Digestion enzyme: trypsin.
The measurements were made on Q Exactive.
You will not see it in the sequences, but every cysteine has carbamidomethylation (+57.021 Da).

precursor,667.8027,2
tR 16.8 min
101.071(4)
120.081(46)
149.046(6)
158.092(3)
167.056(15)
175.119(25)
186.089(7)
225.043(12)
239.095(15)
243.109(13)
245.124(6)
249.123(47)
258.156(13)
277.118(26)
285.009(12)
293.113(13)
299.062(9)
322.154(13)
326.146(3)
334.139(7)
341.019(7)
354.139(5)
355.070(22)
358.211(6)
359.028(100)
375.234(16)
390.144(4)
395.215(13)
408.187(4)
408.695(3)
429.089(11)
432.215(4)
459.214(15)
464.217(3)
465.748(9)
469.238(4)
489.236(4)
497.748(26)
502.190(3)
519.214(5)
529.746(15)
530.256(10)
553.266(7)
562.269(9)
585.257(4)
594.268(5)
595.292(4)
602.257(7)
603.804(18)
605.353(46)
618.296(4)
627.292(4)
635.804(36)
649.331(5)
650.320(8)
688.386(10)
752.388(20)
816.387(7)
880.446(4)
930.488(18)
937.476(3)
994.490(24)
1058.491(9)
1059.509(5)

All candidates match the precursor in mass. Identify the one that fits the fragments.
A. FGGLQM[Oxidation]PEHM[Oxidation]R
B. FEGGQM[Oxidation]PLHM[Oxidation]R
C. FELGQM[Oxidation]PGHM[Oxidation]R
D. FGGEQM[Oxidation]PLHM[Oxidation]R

B (FEGGQM[Oxidation]PLHM[Oxidation]R). b and y ion matches: 4 for A, 11 for B, 7 for C and 7 for D.

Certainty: 99%
Fragment ions: [(101.07, "Q immonium"), (120.08, "F immonium"), (158.09, "y1-NH3"), (175.12, "y1"), (243.11, "int. GGQ"), (249.12, "a2"), (258.16, "y2-CH4SO"), (277.12, "b2"), (322.15, "y2"), (334.14, "b3"), (390.14, "int. GGQM[Oxidation]"), (395.22, "y3-CH4SO"), (408.70, "y6++"), (459.21, "y3"), (464.22, "y7-NH3++"), (497.75, "y9-CH4SO++"), (502.19, "b5-NH3"), (519.21, "b5"), (529.75, "y9++"), (562.27, "y10-CH4SO++"), (585.26, "y10-H2O++"), (594.27, "y10++"), (602.26, "b6-CH4SO"), (605.35, "y5-CH4SO"), (635.80, "precursor-CH4SO++"), (752.39, "y6-CH4SO"), (816.39, "y6"), (880.45, "y7-CH4SO"), (994.49, "y9-CH4SO"), (1058.49, "y9")]